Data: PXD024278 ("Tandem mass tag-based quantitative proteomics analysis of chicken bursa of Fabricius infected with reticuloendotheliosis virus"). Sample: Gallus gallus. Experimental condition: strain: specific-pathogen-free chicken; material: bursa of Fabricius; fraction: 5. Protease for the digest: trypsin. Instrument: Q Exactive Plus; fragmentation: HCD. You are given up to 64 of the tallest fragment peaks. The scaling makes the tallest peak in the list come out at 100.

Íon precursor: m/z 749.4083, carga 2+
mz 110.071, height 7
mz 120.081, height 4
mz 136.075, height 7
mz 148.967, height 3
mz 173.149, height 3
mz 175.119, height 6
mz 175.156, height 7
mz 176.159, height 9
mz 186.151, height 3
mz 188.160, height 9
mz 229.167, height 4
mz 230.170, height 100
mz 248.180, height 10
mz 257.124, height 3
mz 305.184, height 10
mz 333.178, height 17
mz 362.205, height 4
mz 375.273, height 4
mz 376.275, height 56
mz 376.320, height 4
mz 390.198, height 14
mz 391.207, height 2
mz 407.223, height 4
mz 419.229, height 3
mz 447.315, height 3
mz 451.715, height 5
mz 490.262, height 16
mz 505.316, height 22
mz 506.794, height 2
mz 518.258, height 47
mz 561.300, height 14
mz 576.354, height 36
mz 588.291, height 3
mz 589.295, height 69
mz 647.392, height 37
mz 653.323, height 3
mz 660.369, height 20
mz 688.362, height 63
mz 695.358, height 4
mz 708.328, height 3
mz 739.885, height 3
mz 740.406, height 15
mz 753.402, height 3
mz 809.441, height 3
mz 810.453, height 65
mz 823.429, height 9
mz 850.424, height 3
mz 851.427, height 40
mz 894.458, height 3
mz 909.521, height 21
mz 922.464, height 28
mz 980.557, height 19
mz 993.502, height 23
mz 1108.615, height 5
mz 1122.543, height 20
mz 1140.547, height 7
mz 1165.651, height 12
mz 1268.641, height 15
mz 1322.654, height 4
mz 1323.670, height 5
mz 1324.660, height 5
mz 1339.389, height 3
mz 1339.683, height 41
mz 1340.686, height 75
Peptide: [TMT6plex]-CGQAVYAAEK[TMT6plex], very strong
Mods: a TMT 6/10/11-plex tag on the N-terminus and a TMT 6/10/11-plex tag on K10
Chemical formula: C60[13C]8H110N14[15N]2O19S
Precursor error: -2.8 ppm
Share of listed intensity explained: 73%
Protein: Cysteine and glycine-rich protein 1 (CSRP1, P67966)
Protein's organism: Gallus gallus
Measured neutral mass: 1496.802 Da
Annotation: 376.275 -> y1; 505.316 -> y2; 576.354 -> y3; 647.392 -> y4; 810.453 -> y5; 909.521 -> y6; 980.557 -> y7; 1108.615 -> y8; 333.178 -> b1; 390.198 -> b2; 518.258 -> b3; 589.295 -> b4; 688.362 -> b5; 851.427 -> b6; 922.464 -> b7; 993.502 -> b8; 1122.543 -> b9; 305.184 -> a1; 362.205 -> a2; 490.262 -> a3; 561.300 -> a4; 660.369 -> a5; 823.429 -> a6; 740.406 -> p-H2O++; 257.124 -> internal-GQA; 136.075 -> Y immonium; 230.170 -> tag ion